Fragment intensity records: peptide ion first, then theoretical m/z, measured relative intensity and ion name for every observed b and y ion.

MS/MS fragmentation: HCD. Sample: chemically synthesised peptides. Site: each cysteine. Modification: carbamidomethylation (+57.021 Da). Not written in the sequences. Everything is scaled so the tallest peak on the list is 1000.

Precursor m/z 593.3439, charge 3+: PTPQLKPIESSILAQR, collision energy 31
175.119:540 y(1)
187.611:10 y(3) 2+
199.108:777 b(2)
244.153:124 y(4) 2+
300.695:26 y(5) 2+
303.178:78 y(2)
333.203:19 b(6) 2+
344.211:47 y(6) 2+
374.215:375 y(3)
381.729:22 b(7) 2+
387.727:14 y(7) 2+
424.219:92 b(4)
487.299:599 y(4)
502.792:27 b(9) 2+
508.790:47 y(9) 2+
537.303:75 b(5)
557.317:146 y(10) 2+
600.383:183 y(5)
621.364:86 y(11) 2+
665.398:42 b(6)
677.906:70 y(12) 2+
687.415:147 y(6)
741.936:127 y(13) 2+
762.451:12 b(7)
774.447:329 y(7)
790.462:1000 y(14) 2+
840.986:58 y(15) 2+
875.535:7 b(8)
903.489:122 y(8)
1004.578:23 b(9)
1016.573:118 y(9)
1113.626:609 y(10)
1241.721:61 y(11)
1354.805:69 y(12)

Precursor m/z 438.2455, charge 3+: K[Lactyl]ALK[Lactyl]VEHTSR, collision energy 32
175.119:539 y(1)
250.632:62 y(4) 2+
262.151:34 y(2)
272.160:182 b(2)
363.199:107 y(3)
385.245:227 b(3)
464.746:366 y(7) 2+
500.258:54 y(4)
521.288:1000 y(8) 2+
556.807:441 y(9) 2+
629.300:241 y(5)
728.369:428 y(6)

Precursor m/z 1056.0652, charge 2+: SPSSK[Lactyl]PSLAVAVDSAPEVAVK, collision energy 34
147.113:358 y(1)
185.092:780 b(2)
246.181:160 y(2)
272.124:399 b(3)
317.218:315 y(3)
359.156:142 b(4)
416.287:338 y(4)
559.272:241 b(5)
642.382:1000 y(6)
713.419:143 y(7)
800.451:153 y(8)
915.478:222 y(9)
927.478:106 b(9)
1014.547:258 y(10)
1026.547:114 b(10)
1085.584:350 y(11)
1255.689:244 y(13)
1552.858:303 y(16)

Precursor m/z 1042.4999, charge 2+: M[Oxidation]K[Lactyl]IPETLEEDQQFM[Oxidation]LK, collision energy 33
147.113:26 y(1)
348.159:1000 b(2)
461.243:921 b(3)
554.301:44 y(4)
925.445:34 y(7)
1054.487:62 y(8)
1623.757:353 y(13)